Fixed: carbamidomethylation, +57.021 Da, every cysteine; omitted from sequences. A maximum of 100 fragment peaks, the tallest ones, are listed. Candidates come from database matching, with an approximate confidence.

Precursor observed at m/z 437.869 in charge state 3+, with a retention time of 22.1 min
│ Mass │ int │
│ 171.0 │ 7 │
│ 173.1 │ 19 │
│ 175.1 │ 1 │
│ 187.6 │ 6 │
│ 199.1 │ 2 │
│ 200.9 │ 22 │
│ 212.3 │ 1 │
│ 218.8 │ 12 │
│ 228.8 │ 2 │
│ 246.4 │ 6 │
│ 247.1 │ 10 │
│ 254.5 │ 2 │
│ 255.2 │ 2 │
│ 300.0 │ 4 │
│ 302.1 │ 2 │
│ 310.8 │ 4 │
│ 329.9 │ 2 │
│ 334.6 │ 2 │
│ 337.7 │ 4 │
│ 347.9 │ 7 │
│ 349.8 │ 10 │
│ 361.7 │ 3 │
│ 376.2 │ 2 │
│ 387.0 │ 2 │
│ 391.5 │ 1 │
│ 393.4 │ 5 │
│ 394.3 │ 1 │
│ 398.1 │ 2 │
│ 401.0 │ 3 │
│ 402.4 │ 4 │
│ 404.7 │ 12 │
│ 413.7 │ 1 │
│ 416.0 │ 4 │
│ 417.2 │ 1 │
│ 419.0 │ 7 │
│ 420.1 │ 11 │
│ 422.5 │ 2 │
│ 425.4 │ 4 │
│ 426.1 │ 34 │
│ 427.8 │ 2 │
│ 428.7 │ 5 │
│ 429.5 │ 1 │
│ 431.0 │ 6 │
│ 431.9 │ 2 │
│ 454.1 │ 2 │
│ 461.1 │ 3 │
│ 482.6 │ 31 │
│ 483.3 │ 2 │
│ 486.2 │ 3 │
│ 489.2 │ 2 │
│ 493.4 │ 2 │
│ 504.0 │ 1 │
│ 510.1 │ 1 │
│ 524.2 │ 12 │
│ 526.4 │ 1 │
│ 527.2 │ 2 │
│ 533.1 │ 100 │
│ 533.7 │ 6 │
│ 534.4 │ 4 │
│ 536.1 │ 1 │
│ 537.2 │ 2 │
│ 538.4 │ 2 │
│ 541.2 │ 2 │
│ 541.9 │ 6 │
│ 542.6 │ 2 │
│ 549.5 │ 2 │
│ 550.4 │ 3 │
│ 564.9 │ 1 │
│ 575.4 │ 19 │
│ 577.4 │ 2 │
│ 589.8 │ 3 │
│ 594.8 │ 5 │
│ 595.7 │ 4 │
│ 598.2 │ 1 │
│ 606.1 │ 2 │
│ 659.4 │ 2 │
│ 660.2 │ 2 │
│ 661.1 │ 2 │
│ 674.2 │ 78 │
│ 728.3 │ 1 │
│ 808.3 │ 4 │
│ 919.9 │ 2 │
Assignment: DMTGVGMMDAKR
Certainty: 99%
Molecular formula: C51H90N16O18S3; Share of listed intensity explained: 36%; Neutral mass: 1310.585 Da; Residues the ladder does not order: D1-M2, G4-V5, G6-M8, D9-R12
Peak identities:
- a2, 218.8
- b2, 247.1
- b3, 347.9
- y10-H2O^3, 349.8
- y7^2, 404.7
- y9^2, 482.6
- y4, 489.2
- y10-H2O^2, 524.2
- y10^2, 533.1
- y7, 808.3

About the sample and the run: The sample analysed here came from Trichococcus patagoniensis. Sample conditions: strain: DSM 18806T; material: cells; treatment: growth at 30 °C; extract: French press lysate, in-gel tryptic digest; fraction: gel slice c. The digesting enzyme was trypsin. Note that the data were acquired on LTQ Orbitrap with CID fragmentation. Fragment m/z values are accurate only to about 0.5.